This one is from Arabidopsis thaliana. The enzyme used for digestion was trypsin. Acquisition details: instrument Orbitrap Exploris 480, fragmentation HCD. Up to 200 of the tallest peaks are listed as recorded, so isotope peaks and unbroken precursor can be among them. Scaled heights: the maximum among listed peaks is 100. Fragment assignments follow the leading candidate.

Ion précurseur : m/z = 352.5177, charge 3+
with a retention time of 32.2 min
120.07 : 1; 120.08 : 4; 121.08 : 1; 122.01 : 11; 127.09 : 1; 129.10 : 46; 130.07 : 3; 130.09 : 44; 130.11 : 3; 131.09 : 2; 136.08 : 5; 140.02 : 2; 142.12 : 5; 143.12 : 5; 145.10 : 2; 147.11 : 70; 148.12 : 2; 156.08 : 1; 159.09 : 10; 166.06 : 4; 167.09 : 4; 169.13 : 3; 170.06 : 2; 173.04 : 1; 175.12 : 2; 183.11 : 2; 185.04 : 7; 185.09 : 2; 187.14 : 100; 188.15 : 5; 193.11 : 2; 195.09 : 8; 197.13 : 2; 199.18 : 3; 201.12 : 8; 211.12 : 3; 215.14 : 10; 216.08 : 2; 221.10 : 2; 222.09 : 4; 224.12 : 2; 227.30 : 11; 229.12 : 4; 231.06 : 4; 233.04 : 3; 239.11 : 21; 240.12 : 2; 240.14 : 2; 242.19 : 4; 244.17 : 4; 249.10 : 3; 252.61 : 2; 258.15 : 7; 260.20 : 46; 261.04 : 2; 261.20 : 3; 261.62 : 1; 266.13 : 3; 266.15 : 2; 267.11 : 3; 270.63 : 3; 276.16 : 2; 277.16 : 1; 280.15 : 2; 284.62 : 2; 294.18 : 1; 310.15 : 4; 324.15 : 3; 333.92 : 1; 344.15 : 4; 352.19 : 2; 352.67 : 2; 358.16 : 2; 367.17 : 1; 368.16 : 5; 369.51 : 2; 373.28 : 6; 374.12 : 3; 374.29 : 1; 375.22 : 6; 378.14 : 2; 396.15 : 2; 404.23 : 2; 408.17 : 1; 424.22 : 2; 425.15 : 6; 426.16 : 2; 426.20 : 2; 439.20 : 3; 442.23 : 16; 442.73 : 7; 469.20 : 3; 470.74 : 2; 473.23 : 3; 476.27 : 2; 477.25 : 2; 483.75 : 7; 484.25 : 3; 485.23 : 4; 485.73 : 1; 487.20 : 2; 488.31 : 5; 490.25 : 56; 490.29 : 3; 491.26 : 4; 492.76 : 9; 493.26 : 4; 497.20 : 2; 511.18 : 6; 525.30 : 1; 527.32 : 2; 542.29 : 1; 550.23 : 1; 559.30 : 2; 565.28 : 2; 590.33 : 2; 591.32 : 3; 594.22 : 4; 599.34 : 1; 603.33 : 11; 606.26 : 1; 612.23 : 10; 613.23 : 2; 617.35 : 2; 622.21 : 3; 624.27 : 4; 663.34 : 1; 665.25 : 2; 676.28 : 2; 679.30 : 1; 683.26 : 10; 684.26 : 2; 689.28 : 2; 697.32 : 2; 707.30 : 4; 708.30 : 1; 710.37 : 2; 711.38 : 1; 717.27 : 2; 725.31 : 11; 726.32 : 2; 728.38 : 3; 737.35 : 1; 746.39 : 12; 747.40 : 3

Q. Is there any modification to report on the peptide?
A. None.

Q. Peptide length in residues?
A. Residue count: 9.

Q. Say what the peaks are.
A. 147.11 y1 +K, 260.20 y2 +I, 373.28 y3 +L, 187.14 y3²⁺, 488.31 y4 +D, 617.35 y5 +E, 746.39 y6 +E, 442.23 y7²⁺ +H, 492.76 y8²⁺ +T, 310.15 b3 +ATH, 439.20 b4 +E, 284.62 b5²⁺ +E, 683.26 b6 +D, 129.10 y1-H2O, 130.09 y1-NH3, 242.19 y2-H2O, 599.34 y5-H2O, 728.38 y6-H2O, 483.75 y8-H2O²⁺, 550.23 b5-H2O, 665.25 b6-H2O, 145.10 a2, 201.12 internal DL-CO, 211.12 internal TH-CO, 221.10 internal TH-H2O, 229.12 internal DL, 239.11 internal TH, 249.10 internal HE-H2O, 267.11 internal HE, 358.16 internal EDL, 368.16 internal THE, 374.12 internal EED, 378.14 internal HEE-H2O, 396.15 internal HEE, 487.20 internal EEDL, 497.20 internal THEE, 511.18 internal HEED, 130.11 y1-H2O iso1, 131.09 y1-NH3 iso1, 148.12 y1 iso1, 240.12 internal TH iso1, 261.20 y2 iso1, 374.29 y3 iso1, 442.73 y7²⁺ iso1, 484.25 y8-H2O²⁺ iso1, 493.26 y8²⁺ iso1, 684.26 b6 iso1, 747.40 y6 iso1

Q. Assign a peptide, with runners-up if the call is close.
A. ATHEEDLIK (0.99)

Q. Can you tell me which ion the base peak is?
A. m/z: 187.14 | Ion: y3²⁺ | Description: the last 3 residues (LIK), charge 2+